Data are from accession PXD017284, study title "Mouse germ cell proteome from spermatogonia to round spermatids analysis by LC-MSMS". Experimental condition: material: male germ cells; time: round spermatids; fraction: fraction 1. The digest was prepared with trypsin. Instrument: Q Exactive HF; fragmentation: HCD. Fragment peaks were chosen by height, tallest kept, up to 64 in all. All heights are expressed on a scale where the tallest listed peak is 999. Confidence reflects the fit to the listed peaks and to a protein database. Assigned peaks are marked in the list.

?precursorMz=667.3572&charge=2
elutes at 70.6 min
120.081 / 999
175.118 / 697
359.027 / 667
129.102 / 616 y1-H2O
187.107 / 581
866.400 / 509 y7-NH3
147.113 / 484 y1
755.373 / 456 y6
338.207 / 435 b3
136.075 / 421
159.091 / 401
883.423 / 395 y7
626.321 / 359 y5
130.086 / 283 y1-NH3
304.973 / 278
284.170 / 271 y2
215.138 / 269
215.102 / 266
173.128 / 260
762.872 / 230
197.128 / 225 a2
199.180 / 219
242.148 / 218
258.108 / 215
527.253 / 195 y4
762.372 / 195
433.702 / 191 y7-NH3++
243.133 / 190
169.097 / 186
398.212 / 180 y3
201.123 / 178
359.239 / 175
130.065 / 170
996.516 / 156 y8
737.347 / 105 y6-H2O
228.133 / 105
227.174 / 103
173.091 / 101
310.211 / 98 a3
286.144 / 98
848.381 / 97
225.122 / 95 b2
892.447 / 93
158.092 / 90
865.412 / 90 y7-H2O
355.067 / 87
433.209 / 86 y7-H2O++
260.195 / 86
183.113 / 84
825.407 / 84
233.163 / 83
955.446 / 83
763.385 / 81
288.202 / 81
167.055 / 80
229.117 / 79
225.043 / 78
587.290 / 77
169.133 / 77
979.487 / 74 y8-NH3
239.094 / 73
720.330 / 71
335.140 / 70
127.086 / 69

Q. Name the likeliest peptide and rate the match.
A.
- (-17.03)-QLLLQEVENHK 0.99

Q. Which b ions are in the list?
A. b2 and b3.

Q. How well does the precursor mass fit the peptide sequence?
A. Computed m/z 667.3592, giving -2.9 ppm error.

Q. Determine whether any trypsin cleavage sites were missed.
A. None present.

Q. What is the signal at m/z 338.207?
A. You are looking at b3 at m/z 338.207, which corresponds to the first 3 residues (QLL), charge 1+.